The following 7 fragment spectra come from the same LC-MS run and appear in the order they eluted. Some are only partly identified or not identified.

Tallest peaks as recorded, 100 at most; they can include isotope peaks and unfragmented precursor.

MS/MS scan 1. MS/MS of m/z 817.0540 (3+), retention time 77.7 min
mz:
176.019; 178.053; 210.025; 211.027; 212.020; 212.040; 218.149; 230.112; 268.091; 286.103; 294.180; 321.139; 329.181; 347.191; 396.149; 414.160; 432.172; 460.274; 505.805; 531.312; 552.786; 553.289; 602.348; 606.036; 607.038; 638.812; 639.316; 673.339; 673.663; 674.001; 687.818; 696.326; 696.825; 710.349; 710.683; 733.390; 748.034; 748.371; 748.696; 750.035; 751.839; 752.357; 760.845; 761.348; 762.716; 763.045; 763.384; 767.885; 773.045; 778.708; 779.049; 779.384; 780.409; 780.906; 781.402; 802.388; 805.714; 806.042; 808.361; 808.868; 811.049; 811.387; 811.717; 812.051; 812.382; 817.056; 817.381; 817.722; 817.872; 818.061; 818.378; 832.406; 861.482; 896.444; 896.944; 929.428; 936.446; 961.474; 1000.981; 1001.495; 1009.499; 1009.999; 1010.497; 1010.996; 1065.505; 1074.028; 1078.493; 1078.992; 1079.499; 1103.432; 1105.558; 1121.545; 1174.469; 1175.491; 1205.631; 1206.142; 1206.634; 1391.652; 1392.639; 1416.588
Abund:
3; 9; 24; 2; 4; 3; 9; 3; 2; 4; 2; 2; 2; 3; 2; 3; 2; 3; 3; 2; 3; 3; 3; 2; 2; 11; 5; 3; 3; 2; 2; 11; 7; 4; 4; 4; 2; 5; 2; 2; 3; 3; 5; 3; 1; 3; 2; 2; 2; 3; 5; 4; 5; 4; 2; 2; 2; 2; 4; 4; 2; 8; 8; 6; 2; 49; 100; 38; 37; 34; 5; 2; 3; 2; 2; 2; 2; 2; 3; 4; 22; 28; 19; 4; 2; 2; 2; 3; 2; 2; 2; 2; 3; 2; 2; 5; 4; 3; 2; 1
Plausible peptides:
#1 N(+0.98)STQPEKESNLDRLNEQGNFK [probable]
Modifications: deamidation on N1
Monoisotopic mass: 2448.1517 Da
Precursor error: -4.7 ppm
Observed mass: 2448.140 Da
Fragment assignments: 294.18 y2 | 1105.56 y9 | 553.29 y9^2+ | 767.89 y13^2+ | 832.41 y14^2+ | 896.44 y15^2+ | 1009.50 y17^2+ | 778.71 y20^3+ | 432.17 b4 | 1078.49 b19^2+ | 1000.98 y17-NH3^2+ | 286.10 b3-H2O | 414.16 b4-H2O | 811.05 p-H2O^3+ | 811.39 p-NH3^3+ | 817.06 p^3+ | 811.72 p-NH3^3+ 13C | 812.05 p-NH3^3+ 13C2 | 812.38 p-NH3^3+ 13C3 | 896.94 y15^2+ 13C | 1010.00 y17^2+ 13C | 1010.50 y17^2+ 13C2 | 1011.00 y17^2+ 13C3 | 1078.99 b19^2+ 13C | 1079.50 b19^2+ 13C2

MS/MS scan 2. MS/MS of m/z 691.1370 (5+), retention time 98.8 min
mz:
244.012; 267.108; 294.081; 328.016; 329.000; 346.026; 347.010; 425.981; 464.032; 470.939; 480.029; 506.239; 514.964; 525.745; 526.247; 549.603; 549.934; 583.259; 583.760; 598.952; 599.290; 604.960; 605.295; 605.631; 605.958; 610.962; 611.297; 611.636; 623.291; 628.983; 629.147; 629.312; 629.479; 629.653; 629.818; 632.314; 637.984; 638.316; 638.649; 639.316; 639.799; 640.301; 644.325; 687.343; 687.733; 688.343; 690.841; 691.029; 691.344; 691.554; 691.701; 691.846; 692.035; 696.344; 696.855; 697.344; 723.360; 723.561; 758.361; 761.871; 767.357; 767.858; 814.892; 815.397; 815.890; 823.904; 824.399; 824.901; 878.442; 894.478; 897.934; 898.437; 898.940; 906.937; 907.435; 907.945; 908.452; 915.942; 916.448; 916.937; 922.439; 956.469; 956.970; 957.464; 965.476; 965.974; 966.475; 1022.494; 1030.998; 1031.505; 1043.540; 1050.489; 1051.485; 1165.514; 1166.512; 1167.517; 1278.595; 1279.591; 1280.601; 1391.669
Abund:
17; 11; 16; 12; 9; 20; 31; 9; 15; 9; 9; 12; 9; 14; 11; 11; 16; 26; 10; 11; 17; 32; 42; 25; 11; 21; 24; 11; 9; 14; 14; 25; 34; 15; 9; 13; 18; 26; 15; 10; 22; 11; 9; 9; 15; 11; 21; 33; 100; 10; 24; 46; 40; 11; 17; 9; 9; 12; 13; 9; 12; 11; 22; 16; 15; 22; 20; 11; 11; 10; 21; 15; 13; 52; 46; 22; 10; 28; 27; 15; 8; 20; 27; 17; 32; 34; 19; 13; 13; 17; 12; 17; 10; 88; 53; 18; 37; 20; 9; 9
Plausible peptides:
#1 EHGSQAGGKGRPNAADLPSVMLLN(+0.98)GDC(+57.02)SENLKK [probable]
Modifications: deamidation on N24 and carbamidomethylation on C27
Monoisotopic mass: 3450.6620 Da
Precursor error: -3.9 ppm
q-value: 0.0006
Observed mass: 3450.649 Da
Fragment assignments: 878.44 y7 | 1050.49 y9 | 525.75 y9^2+ | 1165.51 y10 | 583.26 y10^2+ | 1278.60 y11 | 639.80 y11^2+ | 1391.67 y12 | 696.34 y12^2+ | 761.87 y13^2+ | 267.11 b2 | 767.36 b16^2+ | 823.90 b17^2+ | 549.60 b17^3+ | 915.94 b19^2+ | 610.96 b19^3+ | 965.48 b20^2+ | 1031.00 b21^2+ | 687.34 y12-H2O^2+ | 758.36 b16-H2O^2+ | 814.89 b17-H2O^2+ | 906.94 b19-H2O^2+ | 956.47 b20-H2O^2+ | 956.97 b20-NH3^2+ | 1022.49 b21-NH3^2+ | 687.73 p-NH3^5+ | 526.25 y9^2+ 13C | 549.93 b17^3+ 13C | 583.76 y10^2+ 13C | 611.30 b19^3+ 13C | 611.64 b19^3+ 13C2 | 640.30 y11^2+ 13C | 767.86 b16^2+ 13C | 815.40 b17-H2O^2+ 13C | 824.40 b17^2+ 13C | 824.90 b17^2+ 13C2 | 907.44 b19-H2O^2+ 13C | 916.45 b19^2+ 13C | 957.46 b20-NH3^2+ 13C | 965.97 b20^2+ 13C | 966.48 b20^2+ 13C2 | 1031.51 b21^2+ 13C | 1051.49 y9 13C | 1166.51 y10 13C | 1167.52 y10 13C2 | 1279.59 y11 13C | 1280.60 y11 13C2

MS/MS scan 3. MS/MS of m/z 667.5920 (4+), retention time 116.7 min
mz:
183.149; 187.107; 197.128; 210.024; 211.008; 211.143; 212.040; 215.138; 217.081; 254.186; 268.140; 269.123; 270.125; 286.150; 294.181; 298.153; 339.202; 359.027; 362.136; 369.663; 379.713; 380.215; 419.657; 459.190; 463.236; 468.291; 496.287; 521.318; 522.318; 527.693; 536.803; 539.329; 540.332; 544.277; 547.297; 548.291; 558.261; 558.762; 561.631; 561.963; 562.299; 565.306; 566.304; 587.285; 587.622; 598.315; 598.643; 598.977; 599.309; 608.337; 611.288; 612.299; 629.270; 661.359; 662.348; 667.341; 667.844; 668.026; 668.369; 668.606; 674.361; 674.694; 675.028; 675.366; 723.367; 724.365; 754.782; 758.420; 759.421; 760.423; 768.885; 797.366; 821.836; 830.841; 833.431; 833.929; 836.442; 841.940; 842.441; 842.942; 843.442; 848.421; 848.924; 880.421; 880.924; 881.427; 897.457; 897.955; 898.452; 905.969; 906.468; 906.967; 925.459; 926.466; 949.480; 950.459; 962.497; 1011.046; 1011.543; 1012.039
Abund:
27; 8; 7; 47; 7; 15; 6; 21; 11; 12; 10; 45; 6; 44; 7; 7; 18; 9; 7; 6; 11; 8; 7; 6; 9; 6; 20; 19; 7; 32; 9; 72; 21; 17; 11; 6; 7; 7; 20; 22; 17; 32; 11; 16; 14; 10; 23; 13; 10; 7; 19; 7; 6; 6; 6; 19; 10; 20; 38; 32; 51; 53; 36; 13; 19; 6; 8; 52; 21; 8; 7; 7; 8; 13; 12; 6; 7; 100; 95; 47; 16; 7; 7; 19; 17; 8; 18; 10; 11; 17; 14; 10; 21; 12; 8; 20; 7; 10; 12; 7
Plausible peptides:
#1 ERPLC(+47.98)PLQPQNRDWKPLQC(+57.02)LK [probable]
Modifications: trioxidation on C5 and carbamidomethylation on C19
Monoisotopic mass: 2666.3421 Da
Precursor error: -1.2 ppm
Observed mass: 2666.339 Da
Fragment assignments: 548.29 y4 | 661.36 y5 | 758.42 y6 | 379.71 y6^2+ | 536.80 y8^2+ | 841.94 y13^2+ | 561.63 y13^3+ | 905.97 y14^2+ | 962.50 y15^2+ | 1011.05 y16^2+ | 674.36 y16^3+ | 286.15 b2 | 496.29 b4 | 833.43 y13-NH3^2+ | 897.46 y14-NH3^2+ | 268.14 b2-H2O | 269.12 b2-NH3 | 629.27 b5-H2O | 468.29 a4 | 339.20 PLQ internal | 362.14 PLC(+47.98) internal | 459.19 PLC(+47.98)P internal | 611.29 PQNRD internal | 797.37 PQNRDW internal | 270.13 b2-NH3 13C | 380.22 y6^2+ 13C | 561.96 y13^3+ 13C | 562.30 y13^3+ 13C2 | 674.69 y16^3+ 13C | 675.03 y16^3+ 13C2 | 675.37 y16^3+ 13C3 | 759.42 y6 13C | 760.42 y6 13C2 | 833.93 y13-NH3^2+ 13C | 842.44 y13^2+ 13C | 842.94 y13^2+ 13C2 | 843.44 y13^2+ 13C3 | 897.96 y14-NH3^2+ 13C | 898.45 y14-NH3^2+ 13C2 | 906.47 y14^2+ 13C | 906.97 y14^2+ 13C2 | 1011.54 y16^2+ 13C | 1012.04 y16^2+ 13C2

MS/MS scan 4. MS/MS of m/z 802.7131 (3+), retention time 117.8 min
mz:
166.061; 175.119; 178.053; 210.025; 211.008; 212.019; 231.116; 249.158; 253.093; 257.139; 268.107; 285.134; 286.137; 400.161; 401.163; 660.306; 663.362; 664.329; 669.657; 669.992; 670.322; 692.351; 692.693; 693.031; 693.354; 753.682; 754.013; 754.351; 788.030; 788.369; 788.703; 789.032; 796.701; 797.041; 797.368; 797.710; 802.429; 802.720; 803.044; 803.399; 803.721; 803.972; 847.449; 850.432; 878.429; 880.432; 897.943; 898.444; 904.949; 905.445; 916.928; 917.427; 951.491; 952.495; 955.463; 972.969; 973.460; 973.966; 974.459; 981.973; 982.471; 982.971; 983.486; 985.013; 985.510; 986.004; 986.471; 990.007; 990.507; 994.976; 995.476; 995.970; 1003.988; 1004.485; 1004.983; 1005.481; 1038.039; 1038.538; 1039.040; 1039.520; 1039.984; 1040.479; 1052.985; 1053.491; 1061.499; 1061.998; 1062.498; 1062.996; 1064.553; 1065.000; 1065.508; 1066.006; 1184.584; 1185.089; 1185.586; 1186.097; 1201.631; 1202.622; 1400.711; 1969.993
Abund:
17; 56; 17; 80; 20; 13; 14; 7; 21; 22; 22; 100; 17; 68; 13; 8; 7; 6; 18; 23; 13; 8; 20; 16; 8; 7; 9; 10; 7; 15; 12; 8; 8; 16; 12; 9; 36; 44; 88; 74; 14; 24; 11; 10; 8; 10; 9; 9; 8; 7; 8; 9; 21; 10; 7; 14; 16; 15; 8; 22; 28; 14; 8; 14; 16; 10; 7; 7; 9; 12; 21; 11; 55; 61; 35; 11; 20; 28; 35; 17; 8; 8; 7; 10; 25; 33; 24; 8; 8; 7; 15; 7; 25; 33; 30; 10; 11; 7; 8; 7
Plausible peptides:
#1 FHDPDSAVVAQHLTNTVFVDR, carrying a potassium ion in place of a proton (+37.956 Da) at an undetermined site [probable]
Observed mass: 2405.117 Da
Fragment assignments: 175.12 y1 | 850.43 y7 | 951.49 y8 | 1064.55 y9 | 1201.63 y10 | 1400.71 y12 | 955.46 y17^2+ | 1003.99 y18^2+ | 669.66 y18^3+ | 1061.50 y19^2+ | 753.68 y20^3+ | 285.13 b2 | 400.16 b3 | 1184.58 y10-NH3 | 692.35 y12-NH3^2+ | 994.98 y18-H2O^2+ | 995.48 y18-NH3^2+ | 257.14 a2 | 796.70 p-H2O^3+ | 797.04 p-NH3^3+ | 253.09 HD internal | 286.14 b2 13C | 401.16 b3 13C | 669.99 y18^3+ 13C | 670.32 y18^3+ 13C2 | 754.01 y20^3+ 13C | 754.35 y20^3+ 13C2 | 797.37 p-NH3^3+ 13C | 952.50 y8 13C | 995.97 y18-NH3^2+ 13C | 1004.49 y18^2+ 13C | 1004.98 y18^2+ 13C2 | 1005.48 y18^2+ 13C3 | 1062.00 y19^2+ 13C | 1062.50 y19^2+ 13C2 | 1063.00 y19^2+ 13C3 | 1185.59 y10-NH3 13C

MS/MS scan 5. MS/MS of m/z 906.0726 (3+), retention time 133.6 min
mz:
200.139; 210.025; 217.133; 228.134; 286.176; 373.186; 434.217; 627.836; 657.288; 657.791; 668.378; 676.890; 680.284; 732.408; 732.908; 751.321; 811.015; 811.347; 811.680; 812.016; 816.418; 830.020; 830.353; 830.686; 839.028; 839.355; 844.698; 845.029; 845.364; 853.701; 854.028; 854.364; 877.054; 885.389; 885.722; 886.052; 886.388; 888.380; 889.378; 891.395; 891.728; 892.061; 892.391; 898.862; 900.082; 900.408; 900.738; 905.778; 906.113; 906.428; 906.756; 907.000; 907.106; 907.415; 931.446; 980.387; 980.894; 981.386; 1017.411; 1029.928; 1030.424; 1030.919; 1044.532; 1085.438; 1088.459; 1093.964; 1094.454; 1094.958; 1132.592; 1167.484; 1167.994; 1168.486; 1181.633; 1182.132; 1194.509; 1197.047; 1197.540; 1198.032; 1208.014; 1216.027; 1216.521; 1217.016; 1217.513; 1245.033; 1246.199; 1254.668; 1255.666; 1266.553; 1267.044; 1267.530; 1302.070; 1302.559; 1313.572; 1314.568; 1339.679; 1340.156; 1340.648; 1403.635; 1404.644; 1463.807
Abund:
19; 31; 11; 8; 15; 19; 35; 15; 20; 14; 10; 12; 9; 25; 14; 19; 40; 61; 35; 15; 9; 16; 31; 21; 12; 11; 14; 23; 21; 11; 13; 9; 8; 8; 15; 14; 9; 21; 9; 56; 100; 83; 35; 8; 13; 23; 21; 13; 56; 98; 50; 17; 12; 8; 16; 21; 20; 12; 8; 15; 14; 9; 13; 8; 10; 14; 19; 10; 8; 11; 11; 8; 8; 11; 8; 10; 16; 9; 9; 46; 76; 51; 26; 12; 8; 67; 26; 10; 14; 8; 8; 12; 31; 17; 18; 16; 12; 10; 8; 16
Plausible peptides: no reliable match
Observed mass: 2715.196 Da

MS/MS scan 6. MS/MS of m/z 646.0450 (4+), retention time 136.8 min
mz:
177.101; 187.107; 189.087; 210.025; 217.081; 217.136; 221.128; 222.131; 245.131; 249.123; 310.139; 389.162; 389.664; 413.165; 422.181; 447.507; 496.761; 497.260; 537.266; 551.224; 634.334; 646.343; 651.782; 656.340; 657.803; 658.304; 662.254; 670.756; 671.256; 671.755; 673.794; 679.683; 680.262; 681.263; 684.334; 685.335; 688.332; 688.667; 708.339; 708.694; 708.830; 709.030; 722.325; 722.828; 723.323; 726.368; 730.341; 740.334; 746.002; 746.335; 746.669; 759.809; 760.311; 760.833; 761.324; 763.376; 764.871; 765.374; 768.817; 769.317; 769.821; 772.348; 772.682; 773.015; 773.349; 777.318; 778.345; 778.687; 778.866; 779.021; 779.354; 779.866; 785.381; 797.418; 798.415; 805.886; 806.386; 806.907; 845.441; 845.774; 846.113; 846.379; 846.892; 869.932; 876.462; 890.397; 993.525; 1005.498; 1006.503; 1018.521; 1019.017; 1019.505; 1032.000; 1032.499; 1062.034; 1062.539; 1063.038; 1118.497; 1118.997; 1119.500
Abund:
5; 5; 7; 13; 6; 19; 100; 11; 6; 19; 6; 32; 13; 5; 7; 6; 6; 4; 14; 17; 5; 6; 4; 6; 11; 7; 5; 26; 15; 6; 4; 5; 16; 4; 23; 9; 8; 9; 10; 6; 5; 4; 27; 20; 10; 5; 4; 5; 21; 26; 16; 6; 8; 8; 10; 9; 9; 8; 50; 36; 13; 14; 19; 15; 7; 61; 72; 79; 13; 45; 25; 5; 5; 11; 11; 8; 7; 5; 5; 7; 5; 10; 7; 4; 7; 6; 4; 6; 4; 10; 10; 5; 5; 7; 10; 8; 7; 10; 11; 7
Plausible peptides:
#1 TFPPDLNFLPVPGEELPEEC(+57.02)SR, carrying a calcium ion in place of two protons (+37.947 Da) at an undetermined site [probable]
Observed mass: 2580.151 Da
Fragment assignments: 422.18 y3 | 551.22 y4 | 680.26 y5 | 777.32 y6 | 389.16 y6^2+ | 890.40 y7 | 670.76 y11^2+ | 768.82 y13^2+ | 1118.50 y19^2+ | 249.12 b2 | 785.38 b7 | 662.25 y5-H2O | 759.81 y13-H2O^2+ | 760.31 y13-NH3^2+ | 221.13 a2 | 310.14 PPD internal | 537.27 PPDLN internal | 684.33 PPDLNF internal | 222.13 a2 13C | 389.66 y6^2+ 13C | 671.26 y11^2+ 13C | 671.76 y11^2+ 13C2 | 681.26 y5 13C | 685.34 PPDLNF internal 13C | 769.32 y13^2+ 13C | 769.82 y13^2+ 13C2 | 1119.00 y19^2+ 13C | 1119.50 y19^2+ 13C2

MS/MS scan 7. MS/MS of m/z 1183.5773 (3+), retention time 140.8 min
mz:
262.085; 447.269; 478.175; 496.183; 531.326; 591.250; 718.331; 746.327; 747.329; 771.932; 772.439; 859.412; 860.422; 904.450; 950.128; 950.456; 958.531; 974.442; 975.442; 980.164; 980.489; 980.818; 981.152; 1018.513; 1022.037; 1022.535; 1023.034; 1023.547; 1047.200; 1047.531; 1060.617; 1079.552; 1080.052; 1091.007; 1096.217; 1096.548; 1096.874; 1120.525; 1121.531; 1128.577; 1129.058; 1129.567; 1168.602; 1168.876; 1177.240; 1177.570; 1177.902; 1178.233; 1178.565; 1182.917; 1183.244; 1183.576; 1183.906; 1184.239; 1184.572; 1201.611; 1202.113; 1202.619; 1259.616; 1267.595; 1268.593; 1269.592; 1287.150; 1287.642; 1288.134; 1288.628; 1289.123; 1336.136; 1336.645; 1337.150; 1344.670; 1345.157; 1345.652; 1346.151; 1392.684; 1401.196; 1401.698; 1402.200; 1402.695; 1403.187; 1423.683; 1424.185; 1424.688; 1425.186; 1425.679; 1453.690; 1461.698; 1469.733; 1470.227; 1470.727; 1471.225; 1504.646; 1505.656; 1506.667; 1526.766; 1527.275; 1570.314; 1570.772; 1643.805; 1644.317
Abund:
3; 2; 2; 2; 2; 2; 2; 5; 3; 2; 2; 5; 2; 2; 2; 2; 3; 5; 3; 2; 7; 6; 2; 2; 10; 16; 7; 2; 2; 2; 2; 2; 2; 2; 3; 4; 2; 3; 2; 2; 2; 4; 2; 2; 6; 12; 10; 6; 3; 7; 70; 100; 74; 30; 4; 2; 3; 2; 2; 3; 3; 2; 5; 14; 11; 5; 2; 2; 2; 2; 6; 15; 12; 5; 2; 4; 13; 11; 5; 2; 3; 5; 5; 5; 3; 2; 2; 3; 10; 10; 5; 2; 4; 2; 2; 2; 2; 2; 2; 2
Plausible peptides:
#1 TC(+57.02)FSLHLDGNMLDHFSELRSVEGLQEGSVLR as its M+2 isotope [uncertain]
#2 TC(+57.02)FSLHLDGN(+0.98)MLDHFSELRSVEGLQEGSVLR as its M+1 isotope [uncertain]
Observed mass: 3547.710 Da (M+2 peak)
Fragment assignments under the best match: 531.33 y5 | 958.53 y9 | 771.93 y14^2+ | 1022.04 y18^2+ | 1079.55 y19^2+ | 1201.61 y21^2+ | 1287.15 y23^2+ | 1344.67 y24^2+ | 1401.20 y25^2+ | 1469.73 y26^2+ | 262.09 b2 | 496.18 b4 | 746.33 b6 | 859.41 b7 | 974.44 b8 | 1504.65 b13 | 1336.14 y24-NH3^2+ | 1392.68 y25-NH3^2+ | 478.18 b4-H2O | 591.25 b5-H2O | 718.33 a6 | 1177.24 p-NH3^3+ | 747.33 b6 13C | 772.44 y14^2+ 13C | 860.42 b7 13C | 975.44 b8 13C | 1022.54 y18^2+ 13C | 1023.03 y18^2+ 13C2 | 1080.05 y19^2+ 13C | 1177.57 p-NH3^3+ 13C | 1177.90 p-NH3^3+ 13C2 | 1178.23 p-NH3^3+ 13C3 | 1202.11 y21^2+ 13C | 1202.62 y21^2+ 13C2 | 1287.64 y23^2+ 13C | 1288.13 y23^2+ 13C2 | 1288.63 y23^2+ 13C3 | 1336.65 y24-NH3^2+ 13C | 1337.15 y24-NH3^2+ 13C2 | 1401.70 y25^2+ 13C | 1402.20 y25^2+ 13C2 | 1402.70 y25^2+ 13C3 | 1470.23 y26^2+ 13C | 1470.73 y26^2+ 13C2 | 1471.23 y26^2+ 13C3 | 1505.66 b13 13C | 1506.67 b13 13C2

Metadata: Species listed for the study: Homo sapiens and Mus musculus. For digestion, trypsin was used. The peptides were measured on Q Exactive.